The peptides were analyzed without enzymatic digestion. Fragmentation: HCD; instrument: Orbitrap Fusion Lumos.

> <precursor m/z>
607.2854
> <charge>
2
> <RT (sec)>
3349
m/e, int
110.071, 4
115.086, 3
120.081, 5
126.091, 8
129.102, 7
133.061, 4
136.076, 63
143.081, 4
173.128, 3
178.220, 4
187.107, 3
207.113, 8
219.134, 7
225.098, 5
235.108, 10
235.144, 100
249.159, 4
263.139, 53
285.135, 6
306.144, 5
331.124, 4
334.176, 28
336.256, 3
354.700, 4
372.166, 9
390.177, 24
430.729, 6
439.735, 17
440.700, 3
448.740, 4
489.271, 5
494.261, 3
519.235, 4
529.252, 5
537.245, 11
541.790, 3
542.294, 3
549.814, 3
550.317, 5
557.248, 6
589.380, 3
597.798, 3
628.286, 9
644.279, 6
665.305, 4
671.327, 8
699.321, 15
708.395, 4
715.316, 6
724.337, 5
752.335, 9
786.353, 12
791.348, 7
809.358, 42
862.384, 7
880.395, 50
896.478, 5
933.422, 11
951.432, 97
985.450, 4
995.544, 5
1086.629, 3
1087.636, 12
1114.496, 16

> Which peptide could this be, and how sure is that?
VYAAGSQFHSF
Conf.: very high
Could also be: -

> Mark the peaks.
390.177 y3 | 537.245 y4 | 665.305 y5 | 752.335 y6 | 809.358 y7 | 880.395 y8 | 440.700 y8^2 | 951.432 y9 | 1114.496 y10 | 263.139 b2 | 334.176 b3 | 235.108 y2-H2O | 372.166 y3-H2O | 519.235 y4-H2O | 791.348 y7-H2O | 862.384 y8-H2O | 933.422 y9-H2O | 235.144 a2 | 115.086 internal AA-CO | 143.081 internal AA | 225.098 internal HS | 285.135 internal FH | 306.144 internal YAA | 110.071 H immonium | 120.081 F immonium | 136.076 Y immonium

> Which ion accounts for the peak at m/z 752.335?
The peak at m/z 752.335 belongs to y6, i.e. the last 6 residues (SQFHSF), charge 1+.

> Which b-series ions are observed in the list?
b2 and b3.

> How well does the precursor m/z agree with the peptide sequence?
Theoretical m/z = 607.2855, thus error = -0.1 ppm.